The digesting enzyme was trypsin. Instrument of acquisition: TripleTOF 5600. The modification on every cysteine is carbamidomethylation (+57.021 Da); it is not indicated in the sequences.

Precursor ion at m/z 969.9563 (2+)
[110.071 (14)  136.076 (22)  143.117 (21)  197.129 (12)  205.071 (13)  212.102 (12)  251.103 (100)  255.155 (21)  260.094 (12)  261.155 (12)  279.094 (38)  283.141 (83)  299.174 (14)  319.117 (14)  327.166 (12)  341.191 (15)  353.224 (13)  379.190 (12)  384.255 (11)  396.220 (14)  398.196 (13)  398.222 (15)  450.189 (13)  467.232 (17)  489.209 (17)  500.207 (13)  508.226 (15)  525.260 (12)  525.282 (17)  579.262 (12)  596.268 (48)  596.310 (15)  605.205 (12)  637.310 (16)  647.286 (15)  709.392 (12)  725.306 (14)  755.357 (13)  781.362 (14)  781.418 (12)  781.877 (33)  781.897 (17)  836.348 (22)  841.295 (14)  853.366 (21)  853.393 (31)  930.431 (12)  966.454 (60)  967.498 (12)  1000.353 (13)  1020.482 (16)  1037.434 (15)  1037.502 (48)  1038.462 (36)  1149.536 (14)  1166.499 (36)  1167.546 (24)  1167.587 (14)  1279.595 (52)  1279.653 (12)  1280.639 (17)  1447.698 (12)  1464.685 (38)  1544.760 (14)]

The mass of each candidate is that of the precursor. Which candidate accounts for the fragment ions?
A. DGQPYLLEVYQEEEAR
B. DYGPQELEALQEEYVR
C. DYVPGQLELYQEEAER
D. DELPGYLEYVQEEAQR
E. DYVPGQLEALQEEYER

DYVPGQLEALQEEYER, option E.

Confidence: 99%
Fragment assignments:
136.076: immonium Y
251.103: a2
279.094: b2
283.141: int. PGQ
396.220: int. PGQL
467.232: y3
596.268: y4
725.306: y5
755.357: b7-H2O
836.348: y6-NH3
853.366: y6
966.454: y7
1020.482: y8-NH3
1037.502: y8
1279.595: y10
1447.698: y12-NH3
1464.685: y12